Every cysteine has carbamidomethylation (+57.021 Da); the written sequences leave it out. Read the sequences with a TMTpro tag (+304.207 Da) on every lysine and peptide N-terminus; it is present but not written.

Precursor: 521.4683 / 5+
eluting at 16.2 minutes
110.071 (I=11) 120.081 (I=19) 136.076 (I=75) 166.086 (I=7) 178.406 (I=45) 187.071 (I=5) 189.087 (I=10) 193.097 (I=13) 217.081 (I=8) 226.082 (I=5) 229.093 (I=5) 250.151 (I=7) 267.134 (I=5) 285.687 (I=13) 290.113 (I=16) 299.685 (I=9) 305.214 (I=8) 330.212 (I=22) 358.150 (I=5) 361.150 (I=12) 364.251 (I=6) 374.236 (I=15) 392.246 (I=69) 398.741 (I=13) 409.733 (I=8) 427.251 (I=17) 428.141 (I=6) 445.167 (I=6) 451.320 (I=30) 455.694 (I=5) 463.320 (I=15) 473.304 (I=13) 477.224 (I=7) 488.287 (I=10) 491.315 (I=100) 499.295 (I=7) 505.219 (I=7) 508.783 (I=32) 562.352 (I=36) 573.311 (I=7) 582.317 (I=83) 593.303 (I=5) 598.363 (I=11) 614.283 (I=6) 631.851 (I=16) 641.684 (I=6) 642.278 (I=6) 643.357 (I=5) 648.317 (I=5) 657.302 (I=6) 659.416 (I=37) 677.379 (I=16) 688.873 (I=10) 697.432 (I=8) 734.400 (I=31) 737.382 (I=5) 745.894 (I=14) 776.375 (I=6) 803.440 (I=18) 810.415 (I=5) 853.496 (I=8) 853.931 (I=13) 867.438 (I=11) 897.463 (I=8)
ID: SVADGYSENNVFYGHHAK [0.99]
PTMs: only the fixed ones | Formula: C104[13C]14H173N27[15N]4O35 | Calculated monoisotopic mass: 2602.3061 Da | Mass error: -0.4 ppm | Bond coverage: 16 of 17 | Protein's organism: Homo sapiens | Precursor neutral mass: 2602.305 Da
Ions assigned:
m/z 491.315: b2
m/z 582.317: y7²⁺
m/z 136.076: imm Y
m/z 392.246: b1
m/z 659.416: y3
m/z 562.352: b3
m/z 508.783: y6²⁺
m/z 734.400: b5
m/z 451.320: y1
m/z 330.212: y3²⁺
m/z 120.081: imm F
m/z 427.251: y5²⁺
m/z 631.851: y8²⁺
m/z 677.379: b4
m/z 463.320: a2
m/z 745.894: y10²⁺
m/z 853.931: y12²⁺
m/z 473.304: b2-H2O
m/z 398.741: y4²⁺
m/z 110.071: imm H
m/z 688.873: y9²⁺
m/z 189.087: int SE-CO
m/z 305.214: whole tag
m/z 853.496: y5
m/z 217.081: int SE
m/z 897.463: b6
m/z 505.219: int FYGH
m/z 445.167: int SENN
m/z 364.251: a1
m/z 187.071: int AD
m/z 229.093: int NN
m/z 810.415: y11²⁺
m/z 737.382: y10-NH3²⁺
m/z 358.150: int YGH

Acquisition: Derived from Homo sapiens. Enzyme used for proteolysis: trypsin. Instrument: Orbitrap Fusion Lumos; fragmentation: HCD.